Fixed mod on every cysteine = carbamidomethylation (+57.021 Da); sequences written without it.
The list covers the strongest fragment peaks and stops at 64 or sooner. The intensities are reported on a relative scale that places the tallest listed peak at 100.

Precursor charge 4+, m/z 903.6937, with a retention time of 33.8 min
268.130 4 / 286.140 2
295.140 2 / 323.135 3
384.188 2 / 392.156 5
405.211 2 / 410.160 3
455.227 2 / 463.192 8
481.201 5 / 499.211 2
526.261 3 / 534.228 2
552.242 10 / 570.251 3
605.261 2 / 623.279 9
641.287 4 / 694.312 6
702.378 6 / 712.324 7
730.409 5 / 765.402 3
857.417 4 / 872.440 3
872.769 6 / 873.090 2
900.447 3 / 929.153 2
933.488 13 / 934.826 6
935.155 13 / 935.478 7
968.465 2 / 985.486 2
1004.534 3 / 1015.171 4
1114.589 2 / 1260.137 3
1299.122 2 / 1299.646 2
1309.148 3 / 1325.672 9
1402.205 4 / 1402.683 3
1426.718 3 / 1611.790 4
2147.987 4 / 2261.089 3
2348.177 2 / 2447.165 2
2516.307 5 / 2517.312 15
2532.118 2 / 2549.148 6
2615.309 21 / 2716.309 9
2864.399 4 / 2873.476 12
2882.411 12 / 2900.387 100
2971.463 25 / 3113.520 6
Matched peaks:
2900.387  y30
2971.463  y31
2615.309  y27
2517.312  y27-98
2882.411  y30-18
2873.476  y31-98
552.242  b7-18
1325.672  y14
2716.309  y28
623.279  b8-18
712.324  b9
3113.520  y33
872.769  y27^3 iso1
702.378  y8
694.312  b9-18
481.201  b6-18
1611.790  y18
268.130  int PST-18
641.287  b8
1402.205  y29^2
570.251  b7
1004.534  y11
323.135  b4-18
872.440  y27^3
410.160  b5-18
1426.718  y15
405.211  y5
1299.646  y27-17^2
2447.165  y25
1299.122  b29-98^2
384.188  int PGSAA
286.140  int PST
499.211  b6
Match: EGPGSAAAAPSTPAS(ph)VIAQRTGGATPSHSSKPSIGGSGK, probability 30%; alternatively EGPGSAAAAPST(ph)PASVIAQRTGGATPSHSSKPSIGGSGK, probability 20%; alternatively EGPGSAAAAPSTPASVIAQRT(ph)GGATPSHSSKPSIGGSGK, probability 15%; alternatively EGPGSAAAAPSTPASVIAQRTGGAT(ph)PSHSSKPSIGGSGK, probability 10%
The doubt is over which residue is modified.
Observed mass: 3610.746 Da

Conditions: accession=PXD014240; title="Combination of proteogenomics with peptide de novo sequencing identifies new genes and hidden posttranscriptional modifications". Origin (species): Sordaria macrospora. Sample details: strain: R19027 (wild type); genotype: wild type; genome: PRJNA391581; material: mycelium; time: 7 days; medium: BMM liquid medium; method: trypsin digestion, pH 8. Digested with trypsin.